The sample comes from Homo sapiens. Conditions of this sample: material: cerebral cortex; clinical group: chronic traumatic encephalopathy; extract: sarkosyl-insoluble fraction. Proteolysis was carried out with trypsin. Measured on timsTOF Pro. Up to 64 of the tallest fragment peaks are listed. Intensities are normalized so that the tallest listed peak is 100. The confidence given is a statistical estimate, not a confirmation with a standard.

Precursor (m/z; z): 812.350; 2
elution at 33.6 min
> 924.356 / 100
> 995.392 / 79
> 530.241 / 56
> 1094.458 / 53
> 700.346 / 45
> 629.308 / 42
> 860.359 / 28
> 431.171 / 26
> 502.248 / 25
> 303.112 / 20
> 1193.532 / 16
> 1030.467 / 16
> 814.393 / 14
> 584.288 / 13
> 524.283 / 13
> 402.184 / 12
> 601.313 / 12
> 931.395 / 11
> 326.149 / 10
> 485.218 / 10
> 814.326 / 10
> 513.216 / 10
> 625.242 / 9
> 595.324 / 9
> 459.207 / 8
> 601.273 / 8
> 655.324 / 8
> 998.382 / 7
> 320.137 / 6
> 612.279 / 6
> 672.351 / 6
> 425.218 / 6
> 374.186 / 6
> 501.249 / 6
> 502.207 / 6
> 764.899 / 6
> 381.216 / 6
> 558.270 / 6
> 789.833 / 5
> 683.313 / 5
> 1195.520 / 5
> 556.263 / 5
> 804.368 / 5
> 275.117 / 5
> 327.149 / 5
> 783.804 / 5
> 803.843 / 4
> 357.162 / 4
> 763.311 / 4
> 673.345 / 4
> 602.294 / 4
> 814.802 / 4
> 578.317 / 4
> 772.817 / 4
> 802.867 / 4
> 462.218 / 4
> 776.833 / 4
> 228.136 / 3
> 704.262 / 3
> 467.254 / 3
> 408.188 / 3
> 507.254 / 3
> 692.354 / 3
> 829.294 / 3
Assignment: AGC[Propionamide]QVVAPSDMM[Oxidation]DGR
Confidence: tentative
Alternatives: AGC[Propionamide]QVVAPSDM[Oxidation]MDGR (tentative)
Positional isomers that this scan does not fully resolve.
Protein's organism: Homo sapiens | Neutral mass: 1622.685 Da
Assigned peaks for the leading candidate:
> 924.356 / 100 = y8
> 995.392 / 79 = y9
> 530.241 / 56 = b5
> 1094.458 / 53 = y10
> 700.346 / 45 = b7
> 629.308 / 42 = b6
> 860.359 / 28 = y8-CH4SO
> 431.171 / 26 = b4
> 502.248 / 25 = a5
> 303.112 / 20 = b3
> 1193.532 / 16 = y11
> 1030.467 / 16 = y10-CH4SO
> 814.393 / 14 = ?
> 584.288 / 13 = ?
> 524.283 / 13 = ?
> 402.184 / 12 = int. C[Propionamide]QV
> 601.313 / 12 = a6
> 931.395 / 11 = y9-CH4SO
> 326.149 / 10 = ?
> 485.218 / 10 = ?
> 814.326 / 10 = ?
> 513.216 / 10 = b5-NH3
> 625.242 / 9 = y5
> 595.324 / 9 = ?
> 459.207 / 8 = ?
> 601.273 / 8 = ?
> 655.324 / 8 = ?
> 998.382 / 7 = ?
> 320.137 / 6 = ?
> 612.279 / 6 = b6-NH3
> 672.351 / 6 = a7
> 425.218 / 6 = ?
> 374.186 / 6 = ?
> 501.249 / 6 = int. C[Propionamide]QVV
> 502.207 / 6 = ?
> 764.899 / 6 = ?
> 381.216 / 6 = ?
> 558.270 / 6 = ?
> 789.833 / 5 = ?
> 683.313 / 5 = b7-NH3
> 1195.520 / 5 = ?
> 556.263 / 5 = ?
> 804.368 / 5 = ?
> 275.117 / 5 = a3
> 327.149 / 5 = ?
> 783.804 / 5 = ?
> 803.843 / 4 = precursor-NH3^2
> 357.162 / 4 = ?
> 763.311 / 4 = ?
> 673.345 / 4 = ?
> 602.294 / 4 = ?
> 814.802 / 4 = ?
> 578.317 / 4 = ?
> 772.817 / 4 = ?
> 802.867 / 4 = ?
> 462.218 / 4 = ?
> 776.833 / 4 = y14^2
> 228.136 / 3 = int. QV
> 704.262 / 3 = ?
> 467.254 / 3 = ?
> 408.188 / 3 = ?
> 507.254 / 3 = ?
> 692.354 / 3 = ?
> 829.294 / 3 = ?